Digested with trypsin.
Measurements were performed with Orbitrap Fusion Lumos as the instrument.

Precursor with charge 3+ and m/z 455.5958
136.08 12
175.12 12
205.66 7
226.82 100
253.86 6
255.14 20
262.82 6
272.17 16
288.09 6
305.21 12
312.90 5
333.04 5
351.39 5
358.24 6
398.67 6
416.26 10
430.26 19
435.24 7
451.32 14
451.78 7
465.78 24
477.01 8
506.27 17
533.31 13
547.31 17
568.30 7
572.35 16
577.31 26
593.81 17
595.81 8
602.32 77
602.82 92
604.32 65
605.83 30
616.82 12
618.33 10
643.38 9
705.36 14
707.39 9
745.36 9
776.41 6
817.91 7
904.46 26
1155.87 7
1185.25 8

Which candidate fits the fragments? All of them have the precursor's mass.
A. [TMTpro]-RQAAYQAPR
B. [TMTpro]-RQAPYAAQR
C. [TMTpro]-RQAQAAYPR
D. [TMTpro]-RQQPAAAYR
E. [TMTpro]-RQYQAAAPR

It is C, [TMTpro]-RQAQAAYPR. b and y ions that find a matching peak: 6 for A, 4 for B, 11 for C, 3 for D and 5 for E.

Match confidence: almost certain, 99%
Assignments: 136.08 = immonium Y, 175.12 = y1, 255.14 = y2-NH3, 272.17 = y2, 305.21 = cleaved tag, 430.26 = b5 2+, 435.24 = y3, 465.78 = b6 2+, 506.27 = y4, 547.31 = b7 2+, 572.35 = b2-NH3, 577.31 = y5, 643.38 = b3-NH3, 705.36 = y6, 776.41 = y7, 904.46 = y8